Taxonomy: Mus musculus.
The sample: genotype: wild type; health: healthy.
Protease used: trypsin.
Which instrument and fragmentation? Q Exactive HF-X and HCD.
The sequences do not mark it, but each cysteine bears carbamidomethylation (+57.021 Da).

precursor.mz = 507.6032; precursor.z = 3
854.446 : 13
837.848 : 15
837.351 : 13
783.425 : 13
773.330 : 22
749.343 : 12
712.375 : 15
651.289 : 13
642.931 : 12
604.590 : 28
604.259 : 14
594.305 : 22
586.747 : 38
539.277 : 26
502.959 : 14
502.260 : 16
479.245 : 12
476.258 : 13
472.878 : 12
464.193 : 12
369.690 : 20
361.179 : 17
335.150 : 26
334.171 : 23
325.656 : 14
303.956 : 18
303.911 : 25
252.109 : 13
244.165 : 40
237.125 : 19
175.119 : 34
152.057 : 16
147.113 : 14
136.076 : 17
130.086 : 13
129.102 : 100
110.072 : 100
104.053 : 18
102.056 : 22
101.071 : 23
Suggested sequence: KCLHQAASMIHPK
How sure: 0.90
Could also be: nothing close
Error: +8.3 ppm
Share of listed intensity explained: 49%
Bond coverage: 6 of 12
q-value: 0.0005
Source protein: CCR4-NOT transcription complex subunit 10 (Cnot10, Q8BH15)
Organism: Mus musculus
Precursor neutral mass: 1519.788 Da
What each peak is: 101.071 is Q immonium, 104.053 is M immonium, 110.072 is H immonium, 129.102 is y1-H2O, 130.086 is y1-NH3, 147.113 is y1, 244.165 is y2, 325.656 is b5-NH3(2+), 334.171 is b5(2+), 361.179 is b6-NH3(2+), 369.690 is b6(2+), 479.245 is int(MIHP), 539.277 is b4, 712.375 is y6, 783.425 is y7